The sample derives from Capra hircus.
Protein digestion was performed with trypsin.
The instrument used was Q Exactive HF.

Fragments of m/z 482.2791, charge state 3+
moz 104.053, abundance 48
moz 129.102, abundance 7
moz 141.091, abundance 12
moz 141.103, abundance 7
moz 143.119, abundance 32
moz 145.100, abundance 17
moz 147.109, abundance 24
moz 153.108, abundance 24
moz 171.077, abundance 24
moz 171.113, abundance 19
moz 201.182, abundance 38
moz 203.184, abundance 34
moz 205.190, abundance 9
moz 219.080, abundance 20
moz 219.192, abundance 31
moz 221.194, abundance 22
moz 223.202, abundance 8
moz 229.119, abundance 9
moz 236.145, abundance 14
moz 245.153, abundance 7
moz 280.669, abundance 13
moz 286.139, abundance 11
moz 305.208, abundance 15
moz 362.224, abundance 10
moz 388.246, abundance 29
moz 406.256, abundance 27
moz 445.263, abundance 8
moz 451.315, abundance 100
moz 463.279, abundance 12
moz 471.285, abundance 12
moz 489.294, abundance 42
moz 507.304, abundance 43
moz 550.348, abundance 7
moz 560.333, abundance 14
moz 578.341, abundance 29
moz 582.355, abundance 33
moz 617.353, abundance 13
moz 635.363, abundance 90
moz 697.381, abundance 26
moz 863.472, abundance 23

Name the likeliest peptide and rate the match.
[iTRAQ8plex]-TTAGLDMK[iTRAQ8plex]
Reliability: 0.99
Could also be: none in contention

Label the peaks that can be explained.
{"y1": 451.315, "b4": 635.363, "M immonium": 104.053, "b2": 507.304, "b2-H2O": 489.294, "y2": 582.355, "b3": 578.341, "b1": 406.256, "y3": 697.381, "b6": 863.472, "int GL": 171.113, "cleaved tag": 305.208, "b3-H2O": 560.333, "b4-H2O": 617.353, "int GLD": 286.139, "int LD": 229.119, "a3": 550.348}

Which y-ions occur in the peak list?
y1, y2 and y3.